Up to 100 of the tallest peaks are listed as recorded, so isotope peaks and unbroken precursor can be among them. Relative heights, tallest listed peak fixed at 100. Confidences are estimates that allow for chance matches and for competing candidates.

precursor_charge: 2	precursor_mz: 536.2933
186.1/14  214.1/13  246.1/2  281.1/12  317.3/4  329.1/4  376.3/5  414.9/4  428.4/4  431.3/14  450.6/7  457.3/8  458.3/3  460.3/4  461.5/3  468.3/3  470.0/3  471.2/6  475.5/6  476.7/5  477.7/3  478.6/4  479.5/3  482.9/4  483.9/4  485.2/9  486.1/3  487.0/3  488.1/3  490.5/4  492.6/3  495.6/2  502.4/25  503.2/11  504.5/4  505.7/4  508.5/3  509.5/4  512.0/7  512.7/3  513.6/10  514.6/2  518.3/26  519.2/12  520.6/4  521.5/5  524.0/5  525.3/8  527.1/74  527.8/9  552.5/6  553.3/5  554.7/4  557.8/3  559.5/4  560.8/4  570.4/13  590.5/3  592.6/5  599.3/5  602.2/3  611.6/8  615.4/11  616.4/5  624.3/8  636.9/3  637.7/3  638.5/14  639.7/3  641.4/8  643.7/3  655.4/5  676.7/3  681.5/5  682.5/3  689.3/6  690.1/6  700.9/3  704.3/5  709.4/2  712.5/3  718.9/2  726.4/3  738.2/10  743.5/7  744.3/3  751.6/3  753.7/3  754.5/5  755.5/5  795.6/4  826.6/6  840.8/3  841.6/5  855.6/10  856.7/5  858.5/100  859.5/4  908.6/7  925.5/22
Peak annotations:
317.3 → y3+ +AVK
431.3 → y4+ +N
502.4 → y5+ +A
615.4 → y6+ +L
743.5 → y7+ +Q
858.5 → y8+ +D
214.1 → b2+ +[Carbamidomethyl]-GV
329.1 → b3+ +D
457.3 → b4+ +Q
570.4 → b5+ +L
641.4 → b6+ +A
755.5 → b7+ +N
925.5 → b9+ +AV
186.1 → a2+
527.1 → parent-H2O++
458.3 → b4+ iso1
616.4 → y6+ iso1
744.3 → y7+ iso1
859.5 → y8+ iso1
Plausible peptides:
1. [Carbamidomethyl]-GVDQLANAVK: 80%

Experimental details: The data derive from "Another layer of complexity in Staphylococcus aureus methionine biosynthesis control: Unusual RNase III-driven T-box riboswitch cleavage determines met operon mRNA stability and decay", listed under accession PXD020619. Sample: Staphylococcus aureus subsp. aureus str. Newman. The digesting enzyme was trypsin. For these spectra the fragmentation method was CID. MS2 resolution: low (0.5 m/z tolerance).